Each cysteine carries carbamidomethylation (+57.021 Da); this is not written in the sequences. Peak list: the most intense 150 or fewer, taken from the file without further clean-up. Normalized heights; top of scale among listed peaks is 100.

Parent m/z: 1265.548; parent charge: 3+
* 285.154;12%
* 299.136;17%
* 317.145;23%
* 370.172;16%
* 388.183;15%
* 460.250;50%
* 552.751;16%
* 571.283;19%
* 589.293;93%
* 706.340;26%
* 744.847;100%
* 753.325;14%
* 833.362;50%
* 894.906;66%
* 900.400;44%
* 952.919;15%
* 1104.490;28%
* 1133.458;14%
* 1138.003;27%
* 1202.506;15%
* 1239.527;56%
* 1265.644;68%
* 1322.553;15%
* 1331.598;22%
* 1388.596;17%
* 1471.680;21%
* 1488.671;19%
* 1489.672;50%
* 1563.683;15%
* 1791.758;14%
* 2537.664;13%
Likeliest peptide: SSAAASDNDSIDAISDLEEDANDGLVDRDEDEGVER
Match probability: 0.90
Chemical formula: C149H236N44O72
Monoisotopic mass: 3793.6158 Da
Share of listed intensity explained: 61%
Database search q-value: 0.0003
Protein match: GPN-loop GTPase 1 (NPA3, P47122)
Taxon: Saccharomyces cerevisiae
Observed mass: 3793.622 Da
Fragment ions: 299.136 b4-H2O, 317.145 b4, 370.172 b5-H2O, 388.183 b5, 460.250 y4, 552.751 y9 2+, 571.283 y5-H2O, 589.293 y5, 744.847 y13 2+, 833.362 y7, 894.906 y16 2+, 1104.490 y9, 1138.003 y20 2+, 1202.506 y10-NH3, 1388.596 y25 2+, 1471.680 y13-NH3, 1488.671 y13

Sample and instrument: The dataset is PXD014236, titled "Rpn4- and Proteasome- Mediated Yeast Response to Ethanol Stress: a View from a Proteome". Sample source (organism): Saccharomyces cerevisiae. The sample: medium: YPD. The sample was digested using trypsin. Note that the instrument was Q Exactive HF.